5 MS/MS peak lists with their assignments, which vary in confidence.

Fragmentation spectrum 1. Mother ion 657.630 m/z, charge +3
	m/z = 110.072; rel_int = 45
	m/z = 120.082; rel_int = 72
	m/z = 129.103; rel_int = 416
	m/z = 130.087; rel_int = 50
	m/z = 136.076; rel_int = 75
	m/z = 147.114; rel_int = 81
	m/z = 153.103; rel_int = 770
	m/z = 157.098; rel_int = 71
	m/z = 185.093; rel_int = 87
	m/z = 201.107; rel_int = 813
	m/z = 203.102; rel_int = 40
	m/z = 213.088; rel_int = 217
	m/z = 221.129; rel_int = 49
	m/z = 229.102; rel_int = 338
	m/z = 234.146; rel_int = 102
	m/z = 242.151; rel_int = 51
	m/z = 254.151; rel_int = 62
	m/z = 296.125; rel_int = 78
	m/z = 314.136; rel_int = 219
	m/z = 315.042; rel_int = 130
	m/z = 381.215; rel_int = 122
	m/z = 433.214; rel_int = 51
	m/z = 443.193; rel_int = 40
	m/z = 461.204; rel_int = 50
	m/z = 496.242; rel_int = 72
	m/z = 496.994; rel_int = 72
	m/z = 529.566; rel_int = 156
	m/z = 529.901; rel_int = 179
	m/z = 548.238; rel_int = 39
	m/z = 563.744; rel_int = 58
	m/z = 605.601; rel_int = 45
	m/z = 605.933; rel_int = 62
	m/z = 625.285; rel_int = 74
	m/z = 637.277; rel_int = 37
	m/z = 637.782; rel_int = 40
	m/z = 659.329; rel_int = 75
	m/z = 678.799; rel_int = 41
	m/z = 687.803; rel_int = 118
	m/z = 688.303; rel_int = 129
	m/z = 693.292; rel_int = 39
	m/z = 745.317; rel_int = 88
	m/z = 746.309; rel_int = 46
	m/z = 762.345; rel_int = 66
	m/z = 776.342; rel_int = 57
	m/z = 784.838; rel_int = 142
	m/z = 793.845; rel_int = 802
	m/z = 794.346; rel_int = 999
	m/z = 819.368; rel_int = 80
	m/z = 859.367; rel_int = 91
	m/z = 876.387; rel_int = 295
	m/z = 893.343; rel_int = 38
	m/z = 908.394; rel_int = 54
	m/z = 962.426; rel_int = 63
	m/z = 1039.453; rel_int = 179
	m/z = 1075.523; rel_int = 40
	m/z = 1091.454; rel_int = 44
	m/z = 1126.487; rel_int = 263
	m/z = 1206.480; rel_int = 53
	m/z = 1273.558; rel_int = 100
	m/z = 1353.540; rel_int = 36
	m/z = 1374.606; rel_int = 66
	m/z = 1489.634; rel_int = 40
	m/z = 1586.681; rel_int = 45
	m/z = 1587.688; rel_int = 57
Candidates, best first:
1) GVPMPDTFSYGGHEDFSK	very high
Source protein: N-acetylaspartylglutamate synthase A (RIMKLA, Q8IXN7)
Residues: 122-139
Order not shown by the fragments: G1-V2
Assignments: 147.11 -> y1, 234.15 -> y2, 381.22 -> y3, 496.24 -> y4, 625.29 -> y5, 762.35 -> y6, 819.37 -> y7, 876.39 -> y8, 1039.45 -> y9, 1126.49 -> y10, 563.74 -> y10++, 1273.56 -> y11, 637.28 -> y11++, 1374.61 -> y12, 687.80 -> y12++, 1489.63 -> y13, 745.32 -> y13++, 1586.68 -> y14, 793.85 -> y14++, 859.37 -> y15++, 605.60 -> y16+++, 157.10 -> b2, 254.15 -> b3, 130.09 -> y1-NH3, 678.80 -> y12-H2O++, 784.84 -> y14-H2O++, 129.10 -> a2, 185.09 -> internal PD-CO, 201.11 -> internal PM-CO, 213.09 -> internal PD, 229.10 -> internal PM, 296.13 -> internal PDT-H2O, 314.14 -> internal PDT, 461.20 -> internal PDTF, 548.24 -> internal PDTFS, 110.07 -> H immonium, 120.08 -> F immonium, 136.08 -> Y immonium, 605.93 -> y16+++ iso1, 637.78 -> y11++ iso1, 688.30 -> y12++ iso1, 794.35 -> y14++ iso1, 1587.69 -> y14 iso1

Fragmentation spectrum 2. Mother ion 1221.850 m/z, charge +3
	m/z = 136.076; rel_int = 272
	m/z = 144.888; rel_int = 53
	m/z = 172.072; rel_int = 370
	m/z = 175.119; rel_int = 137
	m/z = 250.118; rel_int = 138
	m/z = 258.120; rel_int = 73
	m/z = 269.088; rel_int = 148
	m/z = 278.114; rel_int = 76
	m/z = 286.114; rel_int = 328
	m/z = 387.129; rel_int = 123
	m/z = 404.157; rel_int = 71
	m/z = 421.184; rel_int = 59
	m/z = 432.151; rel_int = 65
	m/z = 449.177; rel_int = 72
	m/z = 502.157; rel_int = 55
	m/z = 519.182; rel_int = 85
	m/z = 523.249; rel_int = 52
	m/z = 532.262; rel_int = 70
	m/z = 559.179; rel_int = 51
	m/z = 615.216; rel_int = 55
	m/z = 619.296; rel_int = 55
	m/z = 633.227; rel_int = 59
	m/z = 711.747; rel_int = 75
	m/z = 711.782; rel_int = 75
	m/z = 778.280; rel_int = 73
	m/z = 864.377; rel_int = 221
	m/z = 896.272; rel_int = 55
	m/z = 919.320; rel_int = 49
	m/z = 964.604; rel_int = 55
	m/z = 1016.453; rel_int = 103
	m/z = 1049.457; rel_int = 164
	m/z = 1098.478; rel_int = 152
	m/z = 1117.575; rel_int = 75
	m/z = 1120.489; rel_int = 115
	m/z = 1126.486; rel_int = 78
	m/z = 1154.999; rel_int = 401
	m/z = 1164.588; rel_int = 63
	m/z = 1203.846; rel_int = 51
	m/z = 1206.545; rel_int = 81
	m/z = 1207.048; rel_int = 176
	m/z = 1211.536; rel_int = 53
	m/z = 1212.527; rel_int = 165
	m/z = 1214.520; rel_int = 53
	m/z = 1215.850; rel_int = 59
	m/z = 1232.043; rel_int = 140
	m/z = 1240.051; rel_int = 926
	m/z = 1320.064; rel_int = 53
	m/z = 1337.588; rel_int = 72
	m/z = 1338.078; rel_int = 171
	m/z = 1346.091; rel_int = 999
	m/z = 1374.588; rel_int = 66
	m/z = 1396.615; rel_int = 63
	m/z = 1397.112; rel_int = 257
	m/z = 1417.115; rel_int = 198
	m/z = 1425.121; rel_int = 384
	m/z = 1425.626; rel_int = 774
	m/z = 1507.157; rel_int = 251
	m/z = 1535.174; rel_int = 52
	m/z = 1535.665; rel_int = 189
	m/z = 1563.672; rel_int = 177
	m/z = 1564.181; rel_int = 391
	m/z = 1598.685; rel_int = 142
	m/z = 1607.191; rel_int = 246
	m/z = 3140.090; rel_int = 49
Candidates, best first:
1) GNNYSGGYGTP(+15.99)DGLGGYGRGGGGSGGYYGQGGMSGGGWR	low
Assignments: 175.12 -> y1, 532.26 -> y5, 619.30 -> y6, 864.38 -> y9, 1049.46 -> y11, 1212.53 -> y12, 172.07 -> b2, 286.11 -> b3, 449.18 -> b4, 1338.08 -> y29-H2O++, 1417.12 -> y31-H2O++, 269.09 -> b3-NH3, 432.15 -> b4-NH3, 519.18 -> b5-NH3, 633.23 -> b7-NH3, 258.12 -> a3, 421.18 -> a4, 1215.85 -> precursor-H2O+++, 278.11 -> internal GGY, 136.08 -> Y immonium

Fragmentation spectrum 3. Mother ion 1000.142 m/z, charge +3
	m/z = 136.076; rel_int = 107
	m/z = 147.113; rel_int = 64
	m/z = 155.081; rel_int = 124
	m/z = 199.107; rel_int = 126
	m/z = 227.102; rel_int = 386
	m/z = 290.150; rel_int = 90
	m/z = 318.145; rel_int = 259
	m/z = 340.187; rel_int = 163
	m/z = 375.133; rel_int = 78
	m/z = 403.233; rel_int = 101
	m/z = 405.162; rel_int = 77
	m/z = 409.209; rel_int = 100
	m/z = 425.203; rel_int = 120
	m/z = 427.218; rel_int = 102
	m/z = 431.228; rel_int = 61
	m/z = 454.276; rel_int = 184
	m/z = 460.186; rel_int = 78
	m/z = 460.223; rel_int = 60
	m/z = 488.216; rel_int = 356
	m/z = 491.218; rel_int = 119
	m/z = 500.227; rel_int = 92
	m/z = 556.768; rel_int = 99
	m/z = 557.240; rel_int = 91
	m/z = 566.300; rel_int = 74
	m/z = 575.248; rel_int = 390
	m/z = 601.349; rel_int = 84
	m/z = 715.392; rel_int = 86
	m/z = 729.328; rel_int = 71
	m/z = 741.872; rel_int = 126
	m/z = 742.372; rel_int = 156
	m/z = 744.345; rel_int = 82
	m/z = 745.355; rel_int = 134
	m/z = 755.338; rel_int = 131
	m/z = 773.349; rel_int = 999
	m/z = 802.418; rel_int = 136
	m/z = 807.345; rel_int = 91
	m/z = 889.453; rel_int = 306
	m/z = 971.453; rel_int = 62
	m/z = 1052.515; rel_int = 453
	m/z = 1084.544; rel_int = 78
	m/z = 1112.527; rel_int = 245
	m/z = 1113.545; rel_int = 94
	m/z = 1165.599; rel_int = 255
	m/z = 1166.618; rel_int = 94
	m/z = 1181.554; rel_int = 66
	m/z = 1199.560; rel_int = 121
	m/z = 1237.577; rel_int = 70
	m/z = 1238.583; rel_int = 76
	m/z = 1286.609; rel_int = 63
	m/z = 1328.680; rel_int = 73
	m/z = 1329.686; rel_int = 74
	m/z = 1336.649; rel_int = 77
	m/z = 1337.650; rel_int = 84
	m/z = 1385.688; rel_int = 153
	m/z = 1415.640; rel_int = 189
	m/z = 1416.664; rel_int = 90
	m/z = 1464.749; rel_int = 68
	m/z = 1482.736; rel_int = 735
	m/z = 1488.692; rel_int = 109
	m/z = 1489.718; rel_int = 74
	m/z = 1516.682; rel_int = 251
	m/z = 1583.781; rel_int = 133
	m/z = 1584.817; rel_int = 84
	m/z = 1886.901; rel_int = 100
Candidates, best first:
1) Q(+0.98)SSAISPTPEISSETPGYIYSSNFHAVK	moderate
2) QSSAISPTPEISSETPGYIYSSNFHAVK selected as M+1	very low
Source protein: Sorbin and SH3 domain-containing protein 1 (SORBS1, Q9BX66)
Residues: 635-662
Assignments for the first candidate: 147.11 -> y1, 454.28 -> y4, 601.35 -> y5, 715.39 -> y6, 802.42 -> y7, 889.45 -> y8, 1052.52 -> y9, 1165.60 -> y10, 1328.68 -> y11, 1385.69 -> y12, 1482.74 -> y13, 741.87 -> y13++, 1583.78 -> y14, 1886.90 -> y17, 1113.55 -> y20++, 1112.53 -> b11, 1199.56 -> b12, 1286.61 -> b13, 1415.64 -> b14, 1516.68 -> b15, 1464.75 -> y13-H2O, 1181.55 -> b12-H2O, 1084.54 -> a11, 155.08 -> internal PG, 199.11 -> internal PT, 227.10 -> internal PE, 318.15 -> internal PGY, 340.19 -> internal PEI, 405.16 -> internal SSET, 425.20 -> internal PTPE, 427.22 -> internal PEIS, 431.23 -> internal PGYI, 136.08 -> Y immonium, 742.37 -> y13++ iso1, 1329.69 -> y11 iso1

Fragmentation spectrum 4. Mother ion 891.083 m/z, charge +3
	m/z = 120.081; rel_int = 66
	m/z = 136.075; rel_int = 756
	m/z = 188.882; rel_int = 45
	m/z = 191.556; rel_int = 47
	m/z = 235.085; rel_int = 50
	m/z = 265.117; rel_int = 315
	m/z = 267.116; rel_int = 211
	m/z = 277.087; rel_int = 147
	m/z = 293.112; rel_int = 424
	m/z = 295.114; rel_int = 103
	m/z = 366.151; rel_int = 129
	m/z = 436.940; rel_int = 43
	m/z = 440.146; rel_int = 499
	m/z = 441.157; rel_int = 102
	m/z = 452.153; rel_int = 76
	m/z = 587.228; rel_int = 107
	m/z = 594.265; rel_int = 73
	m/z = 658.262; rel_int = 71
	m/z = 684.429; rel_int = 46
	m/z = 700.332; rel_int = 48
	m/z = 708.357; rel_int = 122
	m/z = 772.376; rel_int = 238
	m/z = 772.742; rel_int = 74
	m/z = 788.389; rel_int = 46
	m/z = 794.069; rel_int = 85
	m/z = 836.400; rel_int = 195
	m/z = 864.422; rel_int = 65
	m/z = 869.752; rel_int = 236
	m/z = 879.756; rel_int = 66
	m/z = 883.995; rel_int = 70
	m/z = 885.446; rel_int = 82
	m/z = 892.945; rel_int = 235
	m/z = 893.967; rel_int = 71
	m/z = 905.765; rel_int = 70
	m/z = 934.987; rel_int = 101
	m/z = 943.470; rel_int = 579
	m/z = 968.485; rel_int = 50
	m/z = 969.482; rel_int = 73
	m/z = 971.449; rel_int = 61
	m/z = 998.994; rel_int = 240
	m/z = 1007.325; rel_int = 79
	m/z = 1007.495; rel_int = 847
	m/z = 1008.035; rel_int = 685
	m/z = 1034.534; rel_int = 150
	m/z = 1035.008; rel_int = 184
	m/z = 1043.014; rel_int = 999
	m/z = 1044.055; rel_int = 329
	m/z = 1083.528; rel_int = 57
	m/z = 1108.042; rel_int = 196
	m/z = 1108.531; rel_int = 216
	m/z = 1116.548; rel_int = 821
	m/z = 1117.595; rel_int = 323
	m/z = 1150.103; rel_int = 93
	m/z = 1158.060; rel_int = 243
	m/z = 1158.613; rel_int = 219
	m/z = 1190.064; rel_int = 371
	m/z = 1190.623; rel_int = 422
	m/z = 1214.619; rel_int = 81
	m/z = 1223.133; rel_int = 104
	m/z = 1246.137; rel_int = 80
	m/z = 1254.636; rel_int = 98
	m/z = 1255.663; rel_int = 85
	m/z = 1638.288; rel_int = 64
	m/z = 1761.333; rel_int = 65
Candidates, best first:
1) YEM(+15.99)FAQTLQQSRGFGSFRFPSGN	high
Source protein: Transitional endoplasmic reticulum ATPase (VCP, P55072)
Residues: 755-777
Order not shown by the fragments: Y1-E2, Q10-N23
Assignments: 772.38 -> y14++, 836.40 -> y15++, 892.95 -> y16++, 943.47 -> y17++, 1007.50 -> y18++, 1043.01 -> y19++, 1116.55 -> y20++, 1190.06 -> y21++, 293.11 -> b2, 440.15 -> b3, 658.26 -> b5, 998.99 -> y18-NH3++, 1108.04 -> y20-NH3++, 1158.06 -> y21-CH4SO++, 265.12 -> a2, 869.75 -> precursor-CH4SO+++, 277.09 -> internal EM(+15.99), 120.08 -> F immonium, 136.08 -> Y immonium

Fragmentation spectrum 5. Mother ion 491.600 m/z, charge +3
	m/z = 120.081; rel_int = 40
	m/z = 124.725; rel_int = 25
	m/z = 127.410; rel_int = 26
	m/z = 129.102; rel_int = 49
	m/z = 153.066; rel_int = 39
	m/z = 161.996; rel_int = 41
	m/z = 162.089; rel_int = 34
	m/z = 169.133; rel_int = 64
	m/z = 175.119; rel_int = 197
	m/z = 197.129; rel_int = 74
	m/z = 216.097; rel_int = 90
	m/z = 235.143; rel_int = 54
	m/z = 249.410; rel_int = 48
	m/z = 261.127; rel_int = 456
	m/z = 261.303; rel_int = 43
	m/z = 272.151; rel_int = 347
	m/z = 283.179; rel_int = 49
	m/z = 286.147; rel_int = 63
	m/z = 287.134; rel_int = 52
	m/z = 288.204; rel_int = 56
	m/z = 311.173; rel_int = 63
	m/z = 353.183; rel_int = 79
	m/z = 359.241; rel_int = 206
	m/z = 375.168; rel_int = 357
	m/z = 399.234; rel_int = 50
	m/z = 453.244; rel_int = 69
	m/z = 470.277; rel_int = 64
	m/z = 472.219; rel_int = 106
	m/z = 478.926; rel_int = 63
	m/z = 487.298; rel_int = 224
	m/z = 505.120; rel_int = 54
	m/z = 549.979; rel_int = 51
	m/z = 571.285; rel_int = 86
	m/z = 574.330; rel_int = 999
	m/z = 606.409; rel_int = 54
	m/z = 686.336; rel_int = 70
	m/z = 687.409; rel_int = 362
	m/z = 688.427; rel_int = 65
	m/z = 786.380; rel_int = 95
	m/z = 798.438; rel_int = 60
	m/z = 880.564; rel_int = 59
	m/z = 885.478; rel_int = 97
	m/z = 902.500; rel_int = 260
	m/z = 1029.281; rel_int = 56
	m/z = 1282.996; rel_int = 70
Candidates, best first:
1) M(+15.99)LNPVSQLSQAIR	very high
Source protein: Centrosomal protein of 170 kDa protein B (CEP170B, Q9Y4F5)
Residues: 1436-1448
Order not shown by the fragments: M1-L2, S6-Q7
Assignments: 175.12 -> y1, 288.20 -> y2, 359.24 -> y3, 487.30 -> y4, 574.33 -> y5, 687.41 -> y6, 902.50 -> y8, 261.13 -> b2, 375.17 -> b3, 472.22 -> b4, 571.29 -> b5, 786.38 -> b7, 470.28 -> y4-NH3, 798.44 -> y7-NH3, 399.23 -> y7-H2O++, 885.48 -> y8-NH3, 197.13 -> b2-CH4SO, 311.17 -> b3-CH4SO, 216.10 -> internal SQ, 287.13 -> internal SQA

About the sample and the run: The sample originates from Homo sapiens. These are HCD spectra.